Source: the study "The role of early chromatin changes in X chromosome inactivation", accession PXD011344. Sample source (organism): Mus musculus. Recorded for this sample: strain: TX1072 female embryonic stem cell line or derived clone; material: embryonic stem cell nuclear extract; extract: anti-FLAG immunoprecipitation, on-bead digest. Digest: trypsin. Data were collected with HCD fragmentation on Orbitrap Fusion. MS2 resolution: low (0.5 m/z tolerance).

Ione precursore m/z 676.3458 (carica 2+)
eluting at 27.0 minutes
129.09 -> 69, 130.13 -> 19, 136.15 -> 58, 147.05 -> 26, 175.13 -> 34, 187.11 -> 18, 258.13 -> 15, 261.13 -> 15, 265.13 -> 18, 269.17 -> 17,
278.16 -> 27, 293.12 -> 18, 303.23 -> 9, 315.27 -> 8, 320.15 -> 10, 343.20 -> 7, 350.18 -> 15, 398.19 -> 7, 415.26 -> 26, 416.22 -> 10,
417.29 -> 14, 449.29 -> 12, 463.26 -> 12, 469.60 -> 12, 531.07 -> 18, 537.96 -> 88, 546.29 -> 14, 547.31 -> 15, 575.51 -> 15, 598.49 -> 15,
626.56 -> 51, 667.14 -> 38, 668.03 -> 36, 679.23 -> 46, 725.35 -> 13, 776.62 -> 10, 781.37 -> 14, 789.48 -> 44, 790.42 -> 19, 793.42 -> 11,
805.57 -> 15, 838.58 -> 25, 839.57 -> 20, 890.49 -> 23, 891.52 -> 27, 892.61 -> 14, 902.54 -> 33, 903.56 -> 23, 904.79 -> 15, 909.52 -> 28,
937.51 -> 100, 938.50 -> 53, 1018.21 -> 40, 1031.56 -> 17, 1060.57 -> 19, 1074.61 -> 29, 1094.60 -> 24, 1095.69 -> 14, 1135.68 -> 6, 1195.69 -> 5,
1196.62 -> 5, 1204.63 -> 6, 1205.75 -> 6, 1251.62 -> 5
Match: RYEEFLVHMK (high, 99%)
Mods: none | Molecular formula: C62H94N16O16S | Error: +1.2 ppm | Intensity explained: 46% | Cleavages seen: 8 of 9 | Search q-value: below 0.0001 | Species: Mus musculus | Measured neutral mass: 1350.677 Da | Order taken from the database: E4-F5
Fragment ions: {"129.09": "a1+", "136.15": "imm(Y)", "147.05": "y1+", "261.13": "y2-NH3+", "278.16": "y2+", "303.23": "b2-NH3+", "320.15": "b2+", "398.19": "y3-NH3+", "415.26": "y3+", "416.22": "y3+ M+1", "449.29": "b3+", "537.96": "b8++", "598.49": "y9++", "667.14": "precursor-H2O++", "725.35": "b5+", "838.58": "b6+", "903.56": "y7+", "909.52": "a7+", "937.51": "b7+", "938.50": "b7+ M+1", "1074.61": "b8+", "1195.69": "y9+"}